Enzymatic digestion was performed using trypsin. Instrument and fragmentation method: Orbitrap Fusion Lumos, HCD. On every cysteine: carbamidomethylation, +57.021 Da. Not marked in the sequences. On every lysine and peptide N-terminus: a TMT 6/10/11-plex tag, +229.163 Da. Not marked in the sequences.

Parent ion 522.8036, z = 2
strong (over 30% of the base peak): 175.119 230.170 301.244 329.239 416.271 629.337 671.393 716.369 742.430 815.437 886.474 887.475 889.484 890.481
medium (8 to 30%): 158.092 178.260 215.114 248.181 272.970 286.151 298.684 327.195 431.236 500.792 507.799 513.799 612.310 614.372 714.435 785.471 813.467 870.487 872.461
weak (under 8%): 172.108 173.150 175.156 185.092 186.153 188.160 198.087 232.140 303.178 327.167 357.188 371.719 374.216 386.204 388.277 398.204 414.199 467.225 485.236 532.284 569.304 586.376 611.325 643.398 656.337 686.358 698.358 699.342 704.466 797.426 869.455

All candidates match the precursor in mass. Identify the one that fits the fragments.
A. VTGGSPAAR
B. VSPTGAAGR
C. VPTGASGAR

VSPTGAAGR, listed as B.

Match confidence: 99%
Peak labels: y1 (175.119) | y2 (232.140) | y3 (303.178) | y4 (374.216) | y5 (431.236) | y6 (532.284) | y7 (629.337) | y8 (716.369) | b1 (329.239) | b2 (416.271) | b4 (614.372) | b5 (671.393) | b6 (742.430) | b7 (813.467) | b8 (870.487) | y1-NH3 (158.092) | y2-NH3 (215.114) | y3-NH3 (286.151) | y4-NH3 (357.188) | y7-H2O (611.325) | y7-NH3 (612.310) | y8-H2O (698.358) | y8-NH3 (699.342) | a1 (301.244) | a2 (388.277) | a4 (586.376) | a5 (643.398) | a6 (714.435) | a7 (785.471) | precursor-H2O++ (513.799) | internal SP (185.092) | internal PTGA (327.167) | internal PTGAA (398.204) | tag ion (230.170)